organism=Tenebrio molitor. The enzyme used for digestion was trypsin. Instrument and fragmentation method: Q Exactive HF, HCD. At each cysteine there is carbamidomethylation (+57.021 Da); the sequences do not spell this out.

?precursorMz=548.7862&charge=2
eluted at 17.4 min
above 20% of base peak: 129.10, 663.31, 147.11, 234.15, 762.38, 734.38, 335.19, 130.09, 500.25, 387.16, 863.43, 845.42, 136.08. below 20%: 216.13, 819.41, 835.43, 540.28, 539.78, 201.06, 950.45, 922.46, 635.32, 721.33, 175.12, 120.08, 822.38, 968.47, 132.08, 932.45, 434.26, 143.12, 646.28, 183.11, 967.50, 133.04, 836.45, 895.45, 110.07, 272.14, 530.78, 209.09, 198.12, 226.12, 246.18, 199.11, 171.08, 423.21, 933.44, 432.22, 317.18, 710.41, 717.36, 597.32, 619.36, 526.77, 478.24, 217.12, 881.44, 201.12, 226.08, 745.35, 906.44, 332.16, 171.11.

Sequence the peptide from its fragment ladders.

The precursor at m/z 548.7862 with charge 2+ has a neutral mass of 1095.558 Da.

y-ion ladder, read starting at the C-terminus, from H2O plus a proton (19.018):
y1 147.11: +128.09 = K
y2 234.15: +87.04 = S
y3 335.19: +101.04 = T
y4 434.26: +99.07 = V
y5 597.32: +163.06 = Y
y6 710.41: +113.09 = L/I
Delta (MH+ - last y): 386.16 = a gap, left open

The b series goes from the N-terminus, and its starting value is a proton (1.007):
b2 272.14: +271.13 = a mass that would fit D + R
b3 387.16: +115.02 = D
b4 500.25: +113.09 = L/I
b5 663.31: +163.06 = Y
b6 762.38: +99.07 = V
b7 863.43: +101.05 = T
b8 950.45: +87.02 = S
Difference between MH+ less water and the last b ion: 128.10 = K

What the steps support is [gap 271.13]DLYVTSK; they leave the rest open. Each L may be isoleucine.

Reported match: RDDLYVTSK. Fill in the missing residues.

The gap of 271.13 is RD, calculated 271.128.
The peptide's calculated mass is 1095.556 Da.

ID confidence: confident
Identified fragments: y1-H2O 129.10, y1-NH3 130.09, Imm-Y 136.08, y1 147.11, int VT-H2O 183.11, int VT 201.12, y2-H2O 216.13, y2-NH3 217.12, y2 234.15, b2 272.14, y3-H2O 317.18, b5++ 332.16, y3 335.19, b3 387.16, b7-H2O++ 423.21, b7++ 432.22, y4 434.26, b4 500.25, parent-H2O++ 539.78, parent-NH3++ 540.28, y5 597.32, a5 635.32, b5-NH3 646.28, b5 663.31, y6 710.41, a6 734.38, b6-NH3 745.35, b6 762.38, a7 835.43, b7-H2O 845.42, b7 863.43, y8-H2O 922.46, b8-H2O 932.45, b8-NH3 933.44, b8 950.45